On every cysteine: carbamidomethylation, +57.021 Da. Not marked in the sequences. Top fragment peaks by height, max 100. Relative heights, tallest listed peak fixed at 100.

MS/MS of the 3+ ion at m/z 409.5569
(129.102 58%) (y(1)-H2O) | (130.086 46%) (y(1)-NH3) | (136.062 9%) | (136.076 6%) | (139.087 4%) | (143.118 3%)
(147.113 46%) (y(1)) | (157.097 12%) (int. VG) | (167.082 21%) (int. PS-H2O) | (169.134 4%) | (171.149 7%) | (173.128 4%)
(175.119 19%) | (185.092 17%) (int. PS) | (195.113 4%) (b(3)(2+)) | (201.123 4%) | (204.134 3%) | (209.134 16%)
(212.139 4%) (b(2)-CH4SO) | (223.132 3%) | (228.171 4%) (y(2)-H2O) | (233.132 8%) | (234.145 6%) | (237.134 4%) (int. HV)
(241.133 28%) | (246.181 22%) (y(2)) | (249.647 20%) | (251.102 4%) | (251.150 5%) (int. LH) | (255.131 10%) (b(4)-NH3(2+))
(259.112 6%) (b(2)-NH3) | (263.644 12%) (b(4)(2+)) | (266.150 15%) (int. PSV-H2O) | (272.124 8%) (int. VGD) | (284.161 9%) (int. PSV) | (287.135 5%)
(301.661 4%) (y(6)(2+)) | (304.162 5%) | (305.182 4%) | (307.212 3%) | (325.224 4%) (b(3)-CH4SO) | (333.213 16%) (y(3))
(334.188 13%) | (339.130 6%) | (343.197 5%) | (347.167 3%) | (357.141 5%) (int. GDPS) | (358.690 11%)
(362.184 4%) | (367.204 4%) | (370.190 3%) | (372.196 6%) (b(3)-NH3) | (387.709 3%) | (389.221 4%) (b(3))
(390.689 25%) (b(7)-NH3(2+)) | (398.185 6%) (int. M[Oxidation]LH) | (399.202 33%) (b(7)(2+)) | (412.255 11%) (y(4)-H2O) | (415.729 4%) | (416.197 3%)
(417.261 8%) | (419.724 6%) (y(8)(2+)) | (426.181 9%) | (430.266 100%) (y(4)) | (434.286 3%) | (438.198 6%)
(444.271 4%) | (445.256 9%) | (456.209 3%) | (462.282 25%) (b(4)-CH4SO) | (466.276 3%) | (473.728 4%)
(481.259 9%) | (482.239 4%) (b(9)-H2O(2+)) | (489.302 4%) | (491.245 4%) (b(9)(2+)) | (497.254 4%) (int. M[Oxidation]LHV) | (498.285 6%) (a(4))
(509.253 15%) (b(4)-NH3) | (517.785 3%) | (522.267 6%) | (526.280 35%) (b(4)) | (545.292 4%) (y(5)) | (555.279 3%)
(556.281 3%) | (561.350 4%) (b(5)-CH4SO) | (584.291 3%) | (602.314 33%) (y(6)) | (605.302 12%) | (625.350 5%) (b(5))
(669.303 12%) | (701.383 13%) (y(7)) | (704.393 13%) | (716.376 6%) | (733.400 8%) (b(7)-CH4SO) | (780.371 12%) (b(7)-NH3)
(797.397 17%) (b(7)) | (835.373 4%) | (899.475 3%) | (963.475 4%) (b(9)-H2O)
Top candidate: KM[Oxidation]LHVGDPSVK - almost certain
Modifications: oxidation on M2
Calculated monoisotopic mass: 1225.6489 Da
Matched intensity: 67%
Bond coverage: 8 of 10
Taxon: Homo sapiens
Measured neutral mass: 1225.649 Da
Order not shown by the fragments: K1-L3

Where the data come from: The sample originates from Homo sapiens. Sample conditions: clinical group: histologically normal; time: fetal; material: heart; extract: basic reversed-phase peptide fractionation; method: basic reversed-phase fractionation, LTQ Orbitrap Elite; fraction: 18. Peptides were produced with trypsin as the protease. Tandem mass spectra were obtained by HCD.